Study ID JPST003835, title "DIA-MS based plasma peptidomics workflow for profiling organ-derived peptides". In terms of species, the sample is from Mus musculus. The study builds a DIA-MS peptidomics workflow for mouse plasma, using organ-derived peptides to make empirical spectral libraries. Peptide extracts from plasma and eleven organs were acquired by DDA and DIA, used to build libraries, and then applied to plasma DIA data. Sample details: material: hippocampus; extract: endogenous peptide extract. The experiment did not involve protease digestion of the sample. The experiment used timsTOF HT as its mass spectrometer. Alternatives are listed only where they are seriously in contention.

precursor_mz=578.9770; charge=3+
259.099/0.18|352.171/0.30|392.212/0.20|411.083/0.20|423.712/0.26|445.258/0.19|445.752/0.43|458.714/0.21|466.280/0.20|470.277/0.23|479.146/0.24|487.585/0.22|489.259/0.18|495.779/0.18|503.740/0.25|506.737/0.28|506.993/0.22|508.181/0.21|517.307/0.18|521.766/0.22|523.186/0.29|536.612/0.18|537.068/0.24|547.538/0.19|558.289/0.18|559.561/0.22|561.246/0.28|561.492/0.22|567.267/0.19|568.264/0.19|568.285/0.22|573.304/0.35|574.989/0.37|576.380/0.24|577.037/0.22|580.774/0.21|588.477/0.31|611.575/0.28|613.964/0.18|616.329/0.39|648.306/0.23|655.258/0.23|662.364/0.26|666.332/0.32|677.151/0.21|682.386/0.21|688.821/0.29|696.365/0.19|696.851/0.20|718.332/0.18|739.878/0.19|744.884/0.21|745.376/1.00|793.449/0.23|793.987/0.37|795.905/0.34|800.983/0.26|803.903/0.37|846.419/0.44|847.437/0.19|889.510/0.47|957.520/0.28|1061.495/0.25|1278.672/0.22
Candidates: {"KTLDTGETPSETKISK": "strong"}
Modifications: none | Formula: C73H127N19O29 | Error: +2.6 ppm | Share of listed intensity explained: 26% | Backbone bonds with an ion: 6 of 15 | From protein: CCR4-NOT transcription complex subunit 11 (Cnot11, Q9CWN7) | Protein positions: 490-505
Peak assignments:
b8^2	423.712
y8^2	445.258
y9^2	495.779
precursor-NH3^3	573.304
y5	576.380
b6	616.329
y13^2	696.851
y14-NH3^2	744.884
b7	745.376
y15^2	803.903
b8	846.419
y8	889.510